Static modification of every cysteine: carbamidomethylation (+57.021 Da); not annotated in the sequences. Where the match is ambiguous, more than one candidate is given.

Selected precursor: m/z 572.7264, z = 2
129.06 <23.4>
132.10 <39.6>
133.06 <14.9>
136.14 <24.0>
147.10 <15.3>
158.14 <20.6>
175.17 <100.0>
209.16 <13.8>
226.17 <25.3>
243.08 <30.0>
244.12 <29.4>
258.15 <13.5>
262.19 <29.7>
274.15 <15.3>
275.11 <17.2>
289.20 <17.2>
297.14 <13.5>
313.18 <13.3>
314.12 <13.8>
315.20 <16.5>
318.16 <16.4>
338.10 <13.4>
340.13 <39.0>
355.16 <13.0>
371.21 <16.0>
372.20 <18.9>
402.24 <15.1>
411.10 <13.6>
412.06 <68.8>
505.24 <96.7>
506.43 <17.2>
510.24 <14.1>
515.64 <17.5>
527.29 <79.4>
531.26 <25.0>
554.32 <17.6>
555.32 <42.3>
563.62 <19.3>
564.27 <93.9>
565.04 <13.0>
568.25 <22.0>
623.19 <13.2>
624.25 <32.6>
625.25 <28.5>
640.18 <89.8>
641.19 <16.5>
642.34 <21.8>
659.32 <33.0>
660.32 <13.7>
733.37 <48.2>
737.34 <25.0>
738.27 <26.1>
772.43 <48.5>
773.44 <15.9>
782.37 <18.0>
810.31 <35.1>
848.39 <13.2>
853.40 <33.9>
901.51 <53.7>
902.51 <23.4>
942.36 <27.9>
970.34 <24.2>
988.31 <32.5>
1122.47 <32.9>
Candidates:
- NCDLDVACR and a sodium ion in place of a proton (+21.982 Da), position not fixed by the fragments | 90%
Protein: Aldehyde dehydrogenase, dimeric NADP-preferring (ALDH3A1, P30838)
Observed mass: 1143.438 Da
Explained peaks:
129.06 <23.4> (none)
132.10 <39.6> (none)
133.06 <14.9> (none)
136.14 <24.0> (none)
147.10 <15.3> (none)
158.14 <20.6> (y(1)-NH3)
175.17 <100.0> (y(1))
209.16 <13.8> (none)
226.17 <25.3> (none)
243.08 <30.0> (none)
244.12 <29.4> (none)
258.15 <13.5> (b(2)-NH3)
262.19 <29.7> (none)
274.15 <15.3> (none)
275.11 <17.2> (b(2))
289.20 <17.2> (none)
297.14 <13.5> (none)
313.18 <13.3> (none)
314.12 <13.8> (none)
315.20 <16.5> (none)
318.16 <16.4> (y(2)-NH3)
338.10 <13.4> (none)
340.13 <39.0> (none)
355.16 <13.0> (none)
371.21 <16.0> (none)
372.20 <18.9> (none)
402.24 <15.1> (none)
411.10 <13.6> (none)
412.06 <68.8> (b(3))
505.24 <96.7> (y(4))
506.43 <17.2> (y(4) isotope)
510.24 <14.1> (none)
515.64 <17.5> (none)
527.29 <79.4> (none)
531.26 <25.0> (none)
554.32 <17.6> (none)
555.32 <42.3> (none)
563.62 <19.3> (prec-H2O++)
564.27 <93.9> (none)
565.04 <13.0> (none)
568.25 <22.0> (none)
623.19 <13.2> (b(5)-NH3)
624.25 <32.6> (none)
625.25 <28.5> (none)
640.18 <89.8> (b(5))
641.19 <16.5> (b(5) isotope)
642.34 <21.8> (none)
659.32 <33.0> (none)
660.32 <13.7> (none)
733.37 <48.2> (y(6))
737.34 <25.0> (none)
738.27 <26.1> (none)
772.43 <48.5> (none)
773.44 <15.9> (none)
782.37 <18.0> (none)
810.31 <35.1> (b(7))
848.39 <13.2> (none)
853.40 <33.9> (none)
901.51 <53.7> (none)
902.51 <23.4> (none)
942.36 <27.9> (a(8))
970.34 <24.2> (b(8))
988.31 <32.5> (none)
1122.47 <32.9> (none)

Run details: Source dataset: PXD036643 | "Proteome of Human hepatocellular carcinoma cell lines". Taxonomy: Homo sapiens. Sample conditions: run type: fraction series; strain: HCCLM3; material: cultured cells; health: hepatocellular carcinoma; medium: DMEM with 10% fetal bovine serum; extract: whole-cell lysate tryptic peptides, high-pH reversed-phase fractionated; fraction: 1. Proteins were proteolysed with trypsin. The measurements used Q Exactive HF as the mass spectrometer and HCD for fragmentation. Fragment tolerance: 0.5 m/z.